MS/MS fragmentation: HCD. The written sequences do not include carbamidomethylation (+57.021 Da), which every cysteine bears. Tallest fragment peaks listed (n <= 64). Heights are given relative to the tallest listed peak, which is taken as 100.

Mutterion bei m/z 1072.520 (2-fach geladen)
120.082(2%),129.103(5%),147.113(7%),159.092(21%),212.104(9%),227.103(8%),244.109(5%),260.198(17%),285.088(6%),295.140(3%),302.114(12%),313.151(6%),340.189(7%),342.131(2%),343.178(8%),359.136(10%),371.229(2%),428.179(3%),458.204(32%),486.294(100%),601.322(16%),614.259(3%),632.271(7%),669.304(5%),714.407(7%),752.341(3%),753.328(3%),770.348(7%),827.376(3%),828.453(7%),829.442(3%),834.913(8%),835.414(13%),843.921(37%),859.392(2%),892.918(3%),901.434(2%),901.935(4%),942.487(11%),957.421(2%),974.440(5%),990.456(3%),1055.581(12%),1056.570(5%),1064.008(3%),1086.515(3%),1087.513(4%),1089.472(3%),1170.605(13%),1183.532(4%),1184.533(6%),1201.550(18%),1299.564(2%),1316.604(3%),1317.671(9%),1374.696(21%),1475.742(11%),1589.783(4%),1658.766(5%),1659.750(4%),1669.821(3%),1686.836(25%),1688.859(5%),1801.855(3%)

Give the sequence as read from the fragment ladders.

Precursor neutral mass is 2143.025 Da (m/z 1072.520, charge state 2+).

y ladder as read from the C-terminus, with water plus a proton (19.018) as the base:
y1 147.113: +128.095 = K
y2 260.198: +113.085 = L/I
y4 486.294: +226.096 = perhaps E + P (order unknown)
y5 601.322: +115.028 = D
y6 714.407: +113.085 = L/I
y7 828.453: +114.046 = N
y8 942.487: +114.034 = N
y9 1055.581: +113.094 = L/I
y10 1170.605: +115.024 = D
y11 1317.671: +147.066 = F
y12 1374.696: +57.025 = G
y13 1475.742: +101.046 = T
y14 1589.783: +114.041 = N
y15 1686.836: +97.053 = P
y16 1801.855: +115.019 = D
End of the y ladder to MH+: 342.18 = perhaps R + W (order unknown)

For the b series, read from the N-terminus and start from a proton (1.007):
b? 343.178: +342.171 = perhaps R + W (order unknown)
b? 458.204: +115.026 = D
b? 669.304: +211.100 = perhaps N + P (order unknown)
b? 770.348: +101.044 = T
b? 827.376: +57.028 = G
b? 974.440: +147.064 = F
b? 1089.472: +115.032 = D
b? 1316.604: +227.132 = perhaps A + R, or L/I + N, or Q + V (order unknown)
b? 1658.766: +342.162 = perhaps R + W (order unknown)

Partial sequence: [342.171 Da]DPNTGFDLNNLD[226.096 Da]LK. Mass does not tell L from I, so L stands for either.

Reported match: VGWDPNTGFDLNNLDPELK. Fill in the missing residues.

VGW accounts for the 342.171 gap (calc. 342.169).
PE accounts for the 226.096 gap (calc. 226.095).
Peptide mass: 2143.022 Da (calculated).

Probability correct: 0.99
Peak annotations: y4 at 486.294; y15++ at 843.921; b4 at 458.204; y15 at 1686.836; y12 at 1374.696; imm(W) at 159.092; y2 at 260.198; y5 at 601.322; y15-NH3++ at 835.414; y10 at 1170.605; y9 at 1055.581; int. WD at 302.114; y8 at 942.487; y13 at 1475.742; int. GWD at 359.136; y11 at 1317.671; int. PN at 212.104; y15-H2O++ at 834.913; int. PE at 227.103; b3 at 343.178; int. PEL at 340.189; int. PNTGFD at 632.271; y7 at 828.453; b7 at 770.348; y1 at 147.113; y6 at 714.407; b11-H2O at 1184.533; int. PNT at 313.151; b6 at 669.304; b15 at 1658.766; a2 at 129.103; int. GW at 244.109; b9 at 974.440; y14 at 1589.783; y16++ isotope at 901.935; precursor-NH3++ at 1064.008; y16 at 1801.855; b12 at 1316.604; y15-NH3 at 1669.821; b10 at 1089.472; b7-NH3 at 753.328; b7-H2O at 752.341; b8 at 827.376; int. PNT-H2O at 295.140; y16-NH3++ at 892.918; int. DPNT at 428.179; b9-NH3 at 957.421; y16++ at 901.434; imm(F) at 120.082; b12-NH3 at 1299.564; y3-H2O at 371.229; int. DPE at 342.131